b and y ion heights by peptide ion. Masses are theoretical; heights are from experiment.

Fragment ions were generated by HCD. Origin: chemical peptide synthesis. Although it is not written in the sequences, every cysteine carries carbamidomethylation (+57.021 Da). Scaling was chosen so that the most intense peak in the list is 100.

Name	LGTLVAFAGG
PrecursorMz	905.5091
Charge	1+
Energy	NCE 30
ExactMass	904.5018
# Product m/z	relative abundance %	assignment
171.113	15.0	b(2)
204.098	24.0	y(3)
272.160	100.0	b(3)
351.166	19.0	y(4)
385.245	89.0	b(4)
422.203	16.0	y(5)
484.313	30.0	b(5)
521.272	20.0	y(6)
555.350	52.0	b(6)
702.419	33.0	b(7)
773.456	18.0	b(8)

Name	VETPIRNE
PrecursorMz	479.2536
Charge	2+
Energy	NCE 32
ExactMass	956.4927
# Product m/z	relative abundance %	assignment
148.060	1.0	y(1)
229.118	56.0	b(2)
314.674	37.0	y(5)²⁺
330.166	7.0	b(3)
365.198	6.0	y(6)²⁺
418.204	12.0	y(3)
531.289	17.0	y(4)
628.341	100.0	y(5)
729.389	81.0	y(6)
858.432	21.0	y(7)

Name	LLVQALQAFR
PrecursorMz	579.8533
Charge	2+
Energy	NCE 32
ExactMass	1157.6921
# Product m/z	relative abundance %	assignment
175.119	9.0	y(1)
227.175	100.0	b(2)
322.187	8.0	y(2)
326.244	9.0	b(3)
393.224	16.0	y(3)
417.235	6.0	y(7)²⁺
454.302	2.0	b(4)
466.769	5.0	y(8)²⁺
521.283	26.0	y(4)
525.340	5.0	b(5)
634.367	42.0	y(5)
705.404	96.0	y(6)
833.463	99.0	y(7)
932.531	78.0	y(8)
1045.615	7.0	y(9)

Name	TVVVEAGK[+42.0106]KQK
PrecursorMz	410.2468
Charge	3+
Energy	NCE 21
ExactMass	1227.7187
# Product m/z	relative abundance %	assignment
201.123	14.0	b(2)
351.219	2.0	y(6)²⁺
415.740	5.0	y(7)²⁺
465.274	14.0	y(8)²⁺
514.809	100.0	y(9)²⁺
564.343	6.0	y(10)²⁺
630.393	1.0	y(5)
701.430	2.0	y(6)
830.473	4.0	y(7)

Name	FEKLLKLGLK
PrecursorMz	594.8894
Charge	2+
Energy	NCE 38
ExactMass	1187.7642
# Product m/z	relative abundance %	assignment
147.113	97.0	y(1)
260.197	20.0	y(2)
277.118	27.0	b(2)
317.218	56.0	y(3)
405.213	14.0	b(3)
430.302	84.0	y(4)
456.834	25.0	y(8)²⁺
518.297	46.0	b(4)
558.397	68.0	y(5)
631.381	10.0	b(5)
671.481	92.0	y(6)
784.565	100.0	y(7)
912.660	54.0	y(8)
929.582	5.0	b(8)
1041.703	7.0	y(9)

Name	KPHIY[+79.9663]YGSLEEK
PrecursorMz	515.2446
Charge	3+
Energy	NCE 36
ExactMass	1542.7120
# Product m/z	relative abundance %	assignment
147.113	59.0	y(1)
226.155	55.0	b(2)
276.155	74.0	y(2)
360.167	30.0	b(5)²⁺
363.214	53.0	b(3)
405.198	38.0	y(3)
470.210	4.0	b(7)²⁺
476.298	34.0	b(4)
513.726	5.0	b(8)²⁺
518.282	38.0	y(4)
605.314	41.0	y(5)
659.789	38.0	y(10)²⁺
662.336	100.0	y(6)
699.310	6.0	b(11)²⁺
708.316	40.0	y(11)²⁺
719.328	41.0	b(5)
825.399	50.0	y(7)
882.391	4.0	b(6)
939.412	5.0	b(7)
1026.444	11.0	b(8)
1068.429	30.0	y(8)
1181.513	21.0	y(9)